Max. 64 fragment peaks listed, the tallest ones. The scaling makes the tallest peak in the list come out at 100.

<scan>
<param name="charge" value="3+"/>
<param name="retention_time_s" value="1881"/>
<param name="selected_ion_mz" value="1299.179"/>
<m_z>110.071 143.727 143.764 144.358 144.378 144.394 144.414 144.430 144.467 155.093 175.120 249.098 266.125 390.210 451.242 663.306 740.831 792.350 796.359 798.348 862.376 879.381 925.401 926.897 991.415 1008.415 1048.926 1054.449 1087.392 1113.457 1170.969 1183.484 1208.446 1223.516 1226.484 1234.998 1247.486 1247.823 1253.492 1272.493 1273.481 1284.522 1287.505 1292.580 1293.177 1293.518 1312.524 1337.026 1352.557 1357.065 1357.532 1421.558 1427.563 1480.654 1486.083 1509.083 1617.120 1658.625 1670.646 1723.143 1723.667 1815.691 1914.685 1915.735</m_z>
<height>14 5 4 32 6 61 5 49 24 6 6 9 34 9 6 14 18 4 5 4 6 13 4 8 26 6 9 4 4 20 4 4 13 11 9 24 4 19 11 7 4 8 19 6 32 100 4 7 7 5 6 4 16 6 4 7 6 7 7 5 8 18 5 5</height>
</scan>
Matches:
  HQGKESEEEEEDQDEDEEQDKESQESEGSESQR (confidence 99%)
Modifications: none
Elemental formula: C149H227N45O78
Intensity explained: 65%
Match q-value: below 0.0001
Neutral mass: 3894.515 Da
Stretches of unproven order: G3-K4, S6-E7, S23-Q24, G28-E30, S31-Q32
Fragment assignments: 1293.518: p-NH3(3+), 266.125: b2, 1293.177: p-H2O(3+), 991.415: y17(2+), 1234.998: y21(2+), 1113.457: y19(2+), 1815.691: y31(2+), 740.831: y13(2+), 1427.563: b12, 663.306: y6, 110.071: imm(H), 1208.446: b20(2+), 879.381: y8, 1223.516: y11, 1253.492: y32(3+), 1226.484: y21-NH3(2+), 1048.926: y18(2+), 249.098: b2-NH3, 390.210: y3, 926.897: y16(2+), 1670.646: b14, 1337.026: b22(2+), 1509.083: b25(2+), 1352.557: y12, 1272.493: b21(2+), 1658.625: y28(2+), 1480.654: y13, 451.242: b4, 1617.120: b27(2+), 862.376: y15(2+), 1008.415: y9, 175.120: y1, 796.359: b7, 1723.143: y29(2+), 1170.969: y20(2+), 925.401: b8, 1312.524: b11, 1054.449: b9, 792.350: y7, 1421.558: y24(2+), 1486.083: y25(2+), 798.348: y14(2+), 1183.484: b10

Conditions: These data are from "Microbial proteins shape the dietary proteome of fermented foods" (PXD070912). Bead-beating lysis in 5% SDS, S-Trap digestion with trypsin, 1 µg peptides on 75 cm PepMap C18 nanoLC, 140 min gradient, Orbitrap Exploris 480 DDA top-15. Recorded for this sample: material: tempeh; extract: SDS lysate, S-Trap tryptic peptides. Digestion: trypsin. Peptides were fragmented with HCD and the spectra were recorded on Orbitrap Exploris 480.